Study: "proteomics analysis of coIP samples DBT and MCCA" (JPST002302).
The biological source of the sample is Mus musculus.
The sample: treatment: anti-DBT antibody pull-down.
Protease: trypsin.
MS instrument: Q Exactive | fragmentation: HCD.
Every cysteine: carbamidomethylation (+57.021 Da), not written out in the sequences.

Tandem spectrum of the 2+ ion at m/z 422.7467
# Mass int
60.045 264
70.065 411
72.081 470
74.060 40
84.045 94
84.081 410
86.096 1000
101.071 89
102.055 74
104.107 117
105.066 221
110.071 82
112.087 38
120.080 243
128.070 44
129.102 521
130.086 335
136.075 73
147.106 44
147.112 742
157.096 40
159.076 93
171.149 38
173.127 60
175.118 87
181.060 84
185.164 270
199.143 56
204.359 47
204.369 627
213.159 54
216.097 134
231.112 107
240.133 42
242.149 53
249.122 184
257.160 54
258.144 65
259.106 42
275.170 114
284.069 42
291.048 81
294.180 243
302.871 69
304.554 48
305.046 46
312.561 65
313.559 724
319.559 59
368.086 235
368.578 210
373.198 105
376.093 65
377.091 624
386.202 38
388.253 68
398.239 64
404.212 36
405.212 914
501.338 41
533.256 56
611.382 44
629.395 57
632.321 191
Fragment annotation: 60.045 (a1), 84.045 (imm Q-NH3), 84.081 (imm K-NH3), 86.096 (imm L/I), 101.071 (imm Q), 129.102 (y1-H2O), 130.086 (y1-NH3), 147.112 (y1), 216.097 (b2), 257.160 (y2-H2O), 258.144 (y2-NH3), 275.170 (y2), 388.253 (y3), 501.338 (y4), 629.395 (y5)
Best match: SQQLLQK (0.99)
Modified residues: none | Calculated monoisotopic mass: 843.4814 Da | Precursor mass error: -3.0 ppm | Intensity explained: 34% | Bond coverage: 5 of 6 | Order not shown by the fragments: S1-Q2